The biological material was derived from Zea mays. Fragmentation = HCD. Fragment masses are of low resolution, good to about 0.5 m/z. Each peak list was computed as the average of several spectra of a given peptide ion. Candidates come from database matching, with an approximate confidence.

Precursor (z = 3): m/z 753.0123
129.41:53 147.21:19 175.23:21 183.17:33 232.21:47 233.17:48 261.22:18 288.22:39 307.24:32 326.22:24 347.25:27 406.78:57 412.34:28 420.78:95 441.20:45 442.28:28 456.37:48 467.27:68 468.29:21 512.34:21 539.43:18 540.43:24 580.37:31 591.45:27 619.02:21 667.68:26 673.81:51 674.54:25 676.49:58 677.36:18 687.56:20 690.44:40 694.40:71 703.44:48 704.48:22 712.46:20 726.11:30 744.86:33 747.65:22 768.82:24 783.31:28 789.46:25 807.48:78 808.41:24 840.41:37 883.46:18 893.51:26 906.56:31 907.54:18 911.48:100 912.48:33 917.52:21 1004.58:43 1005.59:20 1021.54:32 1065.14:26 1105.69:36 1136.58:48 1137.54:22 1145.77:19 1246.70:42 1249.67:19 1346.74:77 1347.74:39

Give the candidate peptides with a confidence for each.
KDEGTGDHAPLDDVLNIC(+57.02)C(+57.02)K
Estimated confidence: very high, 99%

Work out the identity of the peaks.
911.48 b9 | 420.78 b8++ | 807.48 y6 | 1346.74 y11 | 694.40 y5 | 467.27 y3 | 676.49 b13++ | 673.81 y11++ | 703.44 b7 | 1136.58 y9 | 456.37 b9++ | 1347.74 y11 iso1 | 840.41 b8 | 912.48 b9 iso1 | 1021.54 y8 | 307.24 y2 | 906.56 y7 | 580.37 y4 | 726.11 b14++ | 893.51 b9-H2O | 1065.14 y19++ | 789.46 y6-H2O | 808.41 y6 iso1 | 1137.54 y9 iso1 | 704.48 b7 iso1 | 468.29 y3 iso1 | 619.02 b12++ | 1249.67 y10 | 147.21 y1 | 883.46 a9 | 907.54 y7 iso1

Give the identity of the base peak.
m/z 911.48: b9, the first 9 residues (KDEGTGDHA), charge 1+.